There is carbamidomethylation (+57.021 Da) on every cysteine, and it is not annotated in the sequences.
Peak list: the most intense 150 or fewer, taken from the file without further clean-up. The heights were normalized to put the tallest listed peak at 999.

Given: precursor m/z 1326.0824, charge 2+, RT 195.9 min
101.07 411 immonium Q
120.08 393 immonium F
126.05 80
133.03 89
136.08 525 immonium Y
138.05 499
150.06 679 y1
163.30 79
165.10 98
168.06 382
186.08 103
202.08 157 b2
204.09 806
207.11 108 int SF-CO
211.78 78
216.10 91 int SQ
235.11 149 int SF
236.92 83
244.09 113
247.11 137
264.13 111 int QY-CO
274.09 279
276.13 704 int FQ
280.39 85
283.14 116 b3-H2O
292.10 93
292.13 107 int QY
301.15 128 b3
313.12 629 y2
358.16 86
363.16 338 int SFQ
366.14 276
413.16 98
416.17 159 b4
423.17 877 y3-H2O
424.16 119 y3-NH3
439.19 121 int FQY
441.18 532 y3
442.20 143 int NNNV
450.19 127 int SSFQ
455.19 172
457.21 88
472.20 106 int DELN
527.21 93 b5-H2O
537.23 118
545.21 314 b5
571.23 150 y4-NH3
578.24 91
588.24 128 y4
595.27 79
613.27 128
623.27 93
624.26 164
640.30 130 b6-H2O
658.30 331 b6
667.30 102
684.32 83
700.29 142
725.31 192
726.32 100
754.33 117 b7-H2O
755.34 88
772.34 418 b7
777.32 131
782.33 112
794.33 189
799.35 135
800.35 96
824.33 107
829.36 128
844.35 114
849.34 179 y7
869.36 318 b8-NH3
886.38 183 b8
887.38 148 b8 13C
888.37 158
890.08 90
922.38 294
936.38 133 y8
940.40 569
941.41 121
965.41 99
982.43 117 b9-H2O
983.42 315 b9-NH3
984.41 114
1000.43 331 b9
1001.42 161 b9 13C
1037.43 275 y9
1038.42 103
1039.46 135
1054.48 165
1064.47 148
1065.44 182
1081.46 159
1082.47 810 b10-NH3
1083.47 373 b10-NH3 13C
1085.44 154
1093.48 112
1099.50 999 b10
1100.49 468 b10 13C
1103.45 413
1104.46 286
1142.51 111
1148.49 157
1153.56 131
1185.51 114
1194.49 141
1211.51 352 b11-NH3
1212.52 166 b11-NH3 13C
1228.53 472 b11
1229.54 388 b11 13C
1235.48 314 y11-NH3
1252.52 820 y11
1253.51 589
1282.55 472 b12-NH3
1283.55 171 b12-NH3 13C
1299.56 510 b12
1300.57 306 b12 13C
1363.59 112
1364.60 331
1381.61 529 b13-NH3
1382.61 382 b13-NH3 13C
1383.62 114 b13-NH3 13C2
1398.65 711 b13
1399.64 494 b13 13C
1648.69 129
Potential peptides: {"NSVDELNNNVEAVSQTSSSSFQYM isolated at M+1": "fairly high, 90%"}
Modifications: none | Elemental formula: C109H168N30O45S | Explained intensity: 63% | Backbone bonds with an ion: 19 of 23 | Taxon: Homo sapiens | Measured neutral mass: 2650.150 Da (M+1 peak) | Order not shown by the fragments: N1-S2, S14-Q15

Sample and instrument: Sample from Homo sapiens. Conditions of this sample: fraction: 03. These are HCD spectra.